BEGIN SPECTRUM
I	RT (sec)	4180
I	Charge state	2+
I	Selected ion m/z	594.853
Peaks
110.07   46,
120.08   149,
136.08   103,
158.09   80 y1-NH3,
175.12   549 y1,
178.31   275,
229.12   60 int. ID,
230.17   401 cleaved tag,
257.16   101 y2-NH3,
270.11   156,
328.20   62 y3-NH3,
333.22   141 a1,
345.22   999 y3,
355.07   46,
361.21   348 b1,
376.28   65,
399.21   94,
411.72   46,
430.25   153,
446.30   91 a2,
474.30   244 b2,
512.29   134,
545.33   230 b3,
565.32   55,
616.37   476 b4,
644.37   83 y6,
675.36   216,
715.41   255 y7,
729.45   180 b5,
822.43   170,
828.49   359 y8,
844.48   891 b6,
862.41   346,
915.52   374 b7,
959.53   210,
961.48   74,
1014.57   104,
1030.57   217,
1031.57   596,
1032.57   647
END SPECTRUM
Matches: {"[TMT6plex]-MIAAIDAVR": 0.99}
Modified residues: a TMT 6/10/11-plex tag on the N-terminus
Bonds covered: 8 of 8
Neutral mass: 1187.691 Da

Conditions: Organism of origin: Arabidopsis thaliana. The sample: strain: Col-4; material: seedlings; genotype: wild type; medium: half-strength Murashige and Skoog, 1% sucrose, agar; fraction: 5. Proteolysis was carried out with trypsin. The fragmentation method was HCD, and the measurements were made on Orbitrap Fusion Lumos.